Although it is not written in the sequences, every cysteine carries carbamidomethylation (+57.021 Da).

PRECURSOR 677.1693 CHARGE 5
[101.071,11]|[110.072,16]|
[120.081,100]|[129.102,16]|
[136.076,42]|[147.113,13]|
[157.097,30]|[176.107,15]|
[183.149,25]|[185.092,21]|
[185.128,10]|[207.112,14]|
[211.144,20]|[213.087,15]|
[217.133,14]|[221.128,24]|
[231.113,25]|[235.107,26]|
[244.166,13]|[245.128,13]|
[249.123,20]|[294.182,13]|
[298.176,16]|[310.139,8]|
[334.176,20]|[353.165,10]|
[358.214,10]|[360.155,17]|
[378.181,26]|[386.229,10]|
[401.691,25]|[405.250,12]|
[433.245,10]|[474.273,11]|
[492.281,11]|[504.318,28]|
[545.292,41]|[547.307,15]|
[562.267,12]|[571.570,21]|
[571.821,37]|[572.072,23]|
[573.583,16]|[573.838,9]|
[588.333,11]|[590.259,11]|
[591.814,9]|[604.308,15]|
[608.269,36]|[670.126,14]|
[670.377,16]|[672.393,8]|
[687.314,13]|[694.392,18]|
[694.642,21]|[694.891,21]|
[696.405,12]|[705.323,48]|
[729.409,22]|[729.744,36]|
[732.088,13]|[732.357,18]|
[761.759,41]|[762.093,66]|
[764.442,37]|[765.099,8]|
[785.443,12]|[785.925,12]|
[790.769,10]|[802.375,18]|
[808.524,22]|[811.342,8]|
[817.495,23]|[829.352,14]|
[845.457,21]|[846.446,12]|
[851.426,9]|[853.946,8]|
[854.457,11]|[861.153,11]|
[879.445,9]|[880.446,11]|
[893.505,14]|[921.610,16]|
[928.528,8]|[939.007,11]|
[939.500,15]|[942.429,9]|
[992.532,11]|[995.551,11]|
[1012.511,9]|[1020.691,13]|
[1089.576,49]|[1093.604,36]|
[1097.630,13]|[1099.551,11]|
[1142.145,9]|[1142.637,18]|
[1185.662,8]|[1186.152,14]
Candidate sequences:
1. FTFPDPPPLSPPVLGLHGVTFGYQGQKPLFK [very strong]
Formula: C165H241N37O40; Precursor error: +4.1 ppm; Protein match: ATP-binding cassette sub-family F member 1 (ABCF1, Q8NE71); Protein positions: 612-642; Protein's organism: Homo sapiens; Observed mass: 3380.810 Da; Residues whose order the peaks leave open: F1-T2, F3-D5, P8-L9, P12-V13, G15-L16, H17-Q24, G25-K27
Annotation: y1 at 147.113; y2 at 294.182; y4 at 504.318; y7 at 817.495; y15(2+) at 853.946; y17(2+) at 939.007; y18(2+) at 995.551; y20(2+) at 1093.604; y20(3+) at 729.409; y21(2+) at 1142.145; y21(3+) at 761.759; y22(2+) at 1185.662; y22(3+) at 790.769; b2 at 249.123; b5 at 608.269; b6 at 705.323; b7 at 802.375; b9 at 1012.511; b10 at 1099.551; b28(3+) at 992.532; y1-H2O at 129.102; y8-NH3 at 928.528; b2-H2O at 231.113; b3-H2O at 378.181; b5-H2O at 590.259; b6-H2O at 687.314; a2 at 221.128; internal PLS at 298.176; internal PDP at 310.139; internal PLF at 358.214; internal FPD at 360.155; internal PPPL at 405.250; internal PPPLS at 492.281; Q immonium at 101.071; H immonium at 110.072; F immonium at 120.081; Y immonium at 136.076; y20(3+)+i at 729.744; y21(3+)+i at 762.093; y17(2+)+i at 939.500; y21(2+)+i at 1142.637

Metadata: Taxon: Homo sapiens. Experimental condition: extract: diGly (K-epsilon-GG) ubiquitin remnant enrichment; method: triplex SILAC (light/medium/heavy), basic reversed-phase fractionation, Q Exactive; silac mix: light DMSO, medium lenalidomide 1 uM, heavy lenalidomide 10 uM; fraction: 4. For digestion, trypsin was used. Ion dissociation was performed by HCD.